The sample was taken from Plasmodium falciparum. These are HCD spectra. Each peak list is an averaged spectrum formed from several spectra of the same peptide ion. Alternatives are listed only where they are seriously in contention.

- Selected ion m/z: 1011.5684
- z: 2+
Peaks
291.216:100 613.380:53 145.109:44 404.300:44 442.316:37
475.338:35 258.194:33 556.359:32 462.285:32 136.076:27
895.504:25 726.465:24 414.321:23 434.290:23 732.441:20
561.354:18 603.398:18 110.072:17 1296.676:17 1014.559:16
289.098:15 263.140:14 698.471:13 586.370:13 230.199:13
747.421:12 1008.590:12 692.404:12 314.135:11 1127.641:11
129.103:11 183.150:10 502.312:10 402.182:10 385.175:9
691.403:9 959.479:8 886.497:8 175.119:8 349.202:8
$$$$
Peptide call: [iTRAQ4plex]-LALNGIC[Carbamidomethyl]QLYEQAIK[iTRAQ4plex]
Confidence: firm, 99%
Modified residues: an iTRAQ 4-plex tag on the N-terminus, carbamidomethylation on C7 and an iTRAQ 4-plex tag on K15
Elemental formula: C85[13C]6H152N22[15N]2O25S
Bond coverage: 13 of 14
Residues whose order the peaks leave open: A2-L3
Fragment assignments:
  136.08 immonium Y
  145.11 whole tag
  230.20 a1
  258.19 b1
  289.10 int(C[Carbamidomethyl]Q)
  291.22 y1
  402.18 int(IC[Carbamidomethyl]Q)
  404.30 y2
  414.32 a3
  442.32 b3
  475.34 y3
  556.36 b4
  586.37 y4-NH3
  603.40 y4
  613.38 b5
  698.47 a6
  726.47 b6
  732.44 y5
  886.50 b7
  895.50 y6
  1008.59 y7
  1014.56 b8
  1127.64 b9
  1296.68 y9